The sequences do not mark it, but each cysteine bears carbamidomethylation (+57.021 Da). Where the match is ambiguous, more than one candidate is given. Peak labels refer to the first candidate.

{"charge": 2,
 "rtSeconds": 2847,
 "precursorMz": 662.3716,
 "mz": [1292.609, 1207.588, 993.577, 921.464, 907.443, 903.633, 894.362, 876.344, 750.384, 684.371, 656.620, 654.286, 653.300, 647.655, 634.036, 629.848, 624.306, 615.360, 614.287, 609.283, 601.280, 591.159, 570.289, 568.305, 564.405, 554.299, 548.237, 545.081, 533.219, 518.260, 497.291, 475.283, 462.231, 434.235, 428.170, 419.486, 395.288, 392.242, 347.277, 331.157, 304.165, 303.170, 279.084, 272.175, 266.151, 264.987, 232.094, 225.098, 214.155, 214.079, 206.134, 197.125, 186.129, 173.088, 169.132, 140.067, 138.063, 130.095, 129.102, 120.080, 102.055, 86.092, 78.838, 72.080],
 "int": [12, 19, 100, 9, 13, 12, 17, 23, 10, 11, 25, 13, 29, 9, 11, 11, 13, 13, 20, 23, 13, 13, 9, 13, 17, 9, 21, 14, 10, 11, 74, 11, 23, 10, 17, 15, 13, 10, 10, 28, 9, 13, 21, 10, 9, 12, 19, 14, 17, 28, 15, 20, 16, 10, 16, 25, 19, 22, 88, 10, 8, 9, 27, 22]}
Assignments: {"72.080": "Imm-V", "214.079": "b3-H2O", "232.094": "b3", "331.157": "b4", "434.235": "y4", "497.291": "y9^2", "684.371": "y6", "993.577": "y9"}
ID: SSGVPVLIHASTR
Confidence: fairly confident, 90%
Close rivals: -
Chemical formula: C57H98N18O18
Precursor error: -1.5 ppm
Cleavages seen: 4 of 12
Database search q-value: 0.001
Protein's organism: Haloferax mediterranei
Neutral mass: 1322.729 Da
Stretches of unproven order: S1-G3, P5-L7, I8-H9, A10-R13

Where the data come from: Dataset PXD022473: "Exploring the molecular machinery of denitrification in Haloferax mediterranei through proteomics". This sample is of Haloferax mediterranei ATCC 33500 origin. The enzyme used for digestion was trypsin. MS2 fragmentation method: CID.